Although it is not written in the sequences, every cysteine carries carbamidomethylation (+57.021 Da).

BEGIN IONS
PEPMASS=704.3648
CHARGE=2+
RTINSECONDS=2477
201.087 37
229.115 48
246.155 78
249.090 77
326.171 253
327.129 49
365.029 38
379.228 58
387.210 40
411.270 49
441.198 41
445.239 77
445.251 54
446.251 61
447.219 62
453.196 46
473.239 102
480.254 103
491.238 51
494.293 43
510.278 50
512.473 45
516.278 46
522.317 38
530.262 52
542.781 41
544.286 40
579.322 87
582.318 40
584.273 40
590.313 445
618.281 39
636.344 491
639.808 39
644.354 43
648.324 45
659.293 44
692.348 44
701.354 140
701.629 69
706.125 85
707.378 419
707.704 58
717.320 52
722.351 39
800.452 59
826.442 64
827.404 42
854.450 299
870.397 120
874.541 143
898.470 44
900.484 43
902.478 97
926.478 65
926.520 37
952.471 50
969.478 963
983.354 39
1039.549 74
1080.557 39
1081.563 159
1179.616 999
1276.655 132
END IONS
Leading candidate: IDPIDFAGVYAAR (0.99)
Chemical formula: C65H98N16O19
Calculated monoisotopic mass: 1406.7194 Da
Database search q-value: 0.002
Observed mass: 1406.715 Da
Peptide ends: one end was not made by the enzyme
Order taken from the database: I1-D2, Y10-A11, A12-R13
Ions assigned: 229.115 (b2), 246.155 (y2), 326.171 (b3), 441.198 (DPID internal), 473.239 (PIDF internal), 480.254 (y4), 579.322 (y5), 590.313 (y11^2), 636.344 (y6), 701.354 (b6), 707.378 (y7), 854.450 (y8), 969.478 (y9), 1179.616 (y11)

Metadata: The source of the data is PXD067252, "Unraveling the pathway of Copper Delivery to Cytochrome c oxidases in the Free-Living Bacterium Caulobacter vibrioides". Sample source (organism): Caulobacter vibrioides NA1000. The sample: strain: NA1000; material: whole cells. Peptides were generated by digestion with trypsin. MS/MS acquired on timsTOF Pro.